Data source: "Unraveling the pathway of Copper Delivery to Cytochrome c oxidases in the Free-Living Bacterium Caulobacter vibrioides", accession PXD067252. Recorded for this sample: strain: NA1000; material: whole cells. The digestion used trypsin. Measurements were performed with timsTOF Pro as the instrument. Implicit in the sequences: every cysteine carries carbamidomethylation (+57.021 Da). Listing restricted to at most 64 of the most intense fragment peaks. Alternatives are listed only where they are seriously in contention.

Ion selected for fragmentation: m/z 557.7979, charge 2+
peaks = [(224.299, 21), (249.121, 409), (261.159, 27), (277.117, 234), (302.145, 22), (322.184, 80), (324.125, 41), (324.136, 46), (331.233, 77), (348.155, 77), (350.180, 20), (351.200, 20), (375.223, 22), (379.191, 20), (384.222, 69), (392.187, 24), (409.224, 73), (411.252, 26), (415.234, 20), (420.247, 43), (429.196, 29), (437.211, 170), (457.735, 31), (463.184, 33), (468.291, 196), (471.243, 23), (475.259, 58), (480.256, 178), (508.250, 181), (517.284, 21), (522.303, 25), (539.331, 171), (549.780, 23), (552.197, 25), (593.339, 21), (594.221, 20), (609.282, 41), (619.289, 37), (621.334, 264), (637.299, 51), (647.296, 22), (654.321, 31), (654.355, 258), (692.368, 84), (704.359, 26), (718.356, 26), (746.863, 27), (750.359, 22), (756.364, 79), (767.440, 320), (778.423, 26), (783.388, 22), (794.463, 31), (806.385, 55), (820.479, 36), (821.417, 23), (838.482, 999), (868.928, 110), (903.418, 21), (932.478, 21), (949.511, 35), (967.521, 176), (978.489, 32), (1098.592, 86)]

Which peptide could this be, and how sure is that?
FEALDAHIAK
Estimated probability: 0.99
Alternatives: nothing close

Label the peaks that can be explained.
{"249.121": "a2", "277.117": "b2", "322.184": "internal-AHI", "331.233": "y3", "348.155": "b3", "375.223": "y7-18^2+", "384.222": "y7^2+", "429.196": "internal-EALD", "437.211": "internal-LDAH", "468.291": "y4", "475.259": "y9-18^2+", "522.303": "y5-17", "539.331": "y5", "647.296": "b6", "654.355": "y6", "767.440": "y7", "838.482": "y8", "949.511": "y9-18", "967.521": "y9"}

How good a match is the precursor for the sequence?
m/z (calc) = 557.7982; error = -0.5 ppm.

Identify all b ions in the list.
b2, b3 and b6.

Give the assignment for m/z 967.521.
That peak, m/z 967.521, is y9: the last 9 residues (EALDAHIAK), charge 1+.

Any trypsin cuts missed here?
Zero missed sites.